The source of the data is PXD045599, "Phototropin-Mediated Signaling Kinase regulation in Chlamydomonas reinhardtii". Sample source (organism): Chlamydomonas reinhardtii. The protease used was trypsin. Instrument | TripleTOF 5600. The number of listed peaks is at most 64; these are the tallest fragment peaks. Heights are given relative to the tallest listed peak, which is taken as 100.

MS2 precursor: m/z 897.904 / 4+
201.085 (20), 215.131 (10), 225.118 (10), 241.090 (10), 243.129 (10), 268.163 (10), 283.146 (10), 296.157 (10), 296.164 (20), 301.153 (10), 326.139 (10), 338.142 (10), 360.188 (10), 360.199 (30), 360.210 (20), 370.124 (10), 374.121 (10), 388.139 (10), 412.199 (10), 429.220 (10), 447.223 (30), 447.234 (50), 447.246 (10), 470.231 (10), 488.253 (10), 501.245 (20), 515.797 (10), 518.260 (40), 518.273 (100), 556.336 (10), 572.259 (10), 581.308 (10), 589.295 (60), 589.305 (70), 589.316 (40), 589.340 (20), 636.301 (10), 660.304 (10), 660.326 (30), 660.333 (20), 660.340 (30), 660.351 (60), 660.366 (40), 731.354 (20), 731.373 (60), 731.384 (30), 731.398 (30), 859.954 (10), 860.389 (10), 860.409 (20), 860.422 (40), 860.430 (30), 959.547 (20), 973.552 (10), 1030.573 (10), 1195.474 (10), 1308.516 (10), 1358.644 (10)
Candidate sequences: {"EAPPT(ph)PERPLAALS(ph)YASSDDEEELEAAAASGQR": "25%", "EAPPT(ph)PERPLAALSYAS(ph)SDDEEELEAAAASGQR": "20%", "EAPPT(ph)PERPLAALSYASS(ph)DDEEELEAAAASGQR": "20%", "EAPPT(ph)PERPLAALSY(ph)ASSDDEEELEAAAASGQR": "15%"}
Positional isomers that this scan does not fully resolve.
Protein's organism: Chlamydomonas reinhardtii
What each peak is, taking the likeliest candidate:
360.199: y3
447.234: y4
518.273: y5
589.305: y6
660.340: y7
731.384: y8
860.422: y9
201.085: b2
1308.516: b23²⁺
429.220: y4-H2O
501.245: y5-NH3
301.153: AAAS internal
374.121: DEE internal